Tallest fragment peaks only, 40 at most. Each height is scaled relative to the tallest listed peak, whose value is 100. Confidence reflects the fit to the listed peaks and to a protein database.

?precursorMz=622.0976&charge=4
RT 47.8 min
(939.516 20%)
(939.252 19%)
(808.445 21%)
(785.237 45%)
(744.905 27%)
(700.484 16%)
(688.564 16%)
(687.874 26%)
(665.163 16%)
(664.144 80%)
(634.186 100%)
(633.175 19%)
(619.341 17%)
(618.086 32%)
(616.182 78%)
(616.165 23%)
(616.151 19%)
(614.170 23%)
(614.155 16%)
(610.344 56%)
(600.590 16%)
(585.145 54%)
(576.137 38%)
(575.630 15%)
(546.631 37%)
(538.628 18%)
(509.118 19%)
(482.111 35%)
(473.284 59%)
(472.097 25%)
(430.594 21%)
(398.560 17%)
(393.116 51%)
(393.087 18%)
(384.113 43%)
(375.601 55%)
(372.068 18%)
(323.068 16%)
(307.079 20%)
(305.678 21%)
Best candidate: [+42.0106]-MDNRKRLAYAIIQFLHGQLR (low, 60%)
Annotation: y4 473.28 | y5 610.34 | b11²⁺ 687.87 | b13²⁺ 808.45 | y5²⁺ 305.68

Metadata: The sample under study is from Mus musculus. Recorded for this sample: material: kidney; extract: endogenous peptide extract. No protease step here; the peptides were measured undigested. What were the spectra measured on? timsTOF HT.